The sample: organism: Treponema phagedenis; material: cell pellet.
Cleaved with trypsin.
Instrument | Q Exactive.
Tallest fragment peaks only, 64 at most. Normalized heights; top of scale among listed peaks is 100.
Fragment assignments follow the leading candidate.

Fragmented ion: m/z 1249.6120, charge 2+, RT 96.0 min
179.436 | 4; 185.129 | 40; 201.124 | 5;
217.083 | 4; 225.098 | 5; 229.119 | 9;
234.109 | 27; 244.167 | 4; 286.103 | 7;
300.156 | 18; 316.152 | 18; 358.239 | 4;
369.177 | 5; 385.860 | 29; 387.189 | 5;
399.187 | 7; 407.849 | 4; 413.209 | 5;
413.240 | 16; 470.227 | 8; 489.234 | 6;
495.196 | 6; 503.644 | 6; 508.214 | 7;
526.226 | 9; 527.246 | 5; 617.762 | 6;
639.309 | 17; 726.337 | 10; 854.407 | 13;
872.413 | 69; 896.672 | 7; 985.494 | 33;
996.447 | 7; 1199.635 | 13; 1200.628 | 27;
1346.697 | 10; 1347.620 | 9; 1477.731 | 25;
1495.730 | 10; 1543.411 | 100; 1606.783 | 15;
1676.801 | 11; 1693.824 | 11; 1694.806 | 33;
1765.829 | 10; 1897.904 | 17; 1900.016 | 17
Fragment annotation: 185.129 is b(2), 201.124 is int. LS, 217.083 is y(2)-NH3, 225.098 is int. HS, 229.119 is int. ID, 234.109 is y(2), 300.156 is int. AID, 316.152 is int. IDS, 387.189 is int. AIDS, 413.240 is b(4), 854.407 is y(8)-H2O, 872.413 is y(8), 985.494 is y(9), 1199.635 is y(11), 1346.697 is y(12), 1477.731 is y(13), 1495.730 is b(14)-H2O, 1606.783 is y(14), 1676.801 is y(15)-NH3, 1693.824 is y(15), 1897.904 is y(17)
Putative peptide: LAIDSTGFSEMFTIIHSVSDLSQ - secure
Modified residues: none
Chemical formula: C110H172N26O38S
Theoretical neutral mass: 2497.2047 Da
Backbone bonds with an ion: 11 of 22
Protein match: Anti-sigma factor antagonist (FUT82_11440, A0A0B7GYS9)
Protein positions: 87-109
Neutral mass: 2497.209 Da
Residues whose order the peaks leave open: L1-A2, I3-D4, S5-T6, G7-F8, T13-I14, H16-L21, S22-Q23